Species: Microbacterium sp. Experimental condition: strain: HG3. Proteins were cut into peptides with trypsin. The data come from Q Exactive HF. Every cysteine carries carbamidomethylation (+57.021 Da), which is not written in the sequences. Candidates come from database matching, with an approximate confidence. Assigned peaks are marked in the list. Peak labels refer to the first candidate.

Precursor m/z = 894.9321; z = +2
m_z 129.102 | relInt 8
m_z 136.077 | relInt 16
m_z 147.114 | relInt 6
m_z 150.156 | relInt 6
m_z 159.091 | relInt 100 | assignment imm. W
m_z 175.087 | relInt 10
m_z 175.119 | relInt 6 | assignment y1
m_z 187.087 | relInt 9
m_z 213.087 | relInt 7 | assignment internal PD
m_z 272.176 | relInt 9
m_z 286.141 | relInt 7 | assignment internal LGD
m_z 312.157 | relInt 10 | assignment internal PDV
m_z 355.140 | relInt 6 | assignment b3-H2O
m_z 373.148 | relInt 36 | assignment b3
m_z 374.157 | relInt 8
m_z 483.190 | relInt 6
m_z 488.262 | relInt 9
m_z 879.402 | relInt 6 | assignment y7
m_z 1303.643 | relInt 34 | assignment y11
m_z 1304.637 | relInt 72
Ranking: {"ADWIPDVLGDEFQQR": "90%"}
Mods: none
Theoretical neutral mass: 1787.8479 Da
Precursor error: +1.0 ppm
Matched intensity: 57%
Cleavages seen: 4 of 14
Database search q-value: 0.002
Observed mass: 1787.850 Da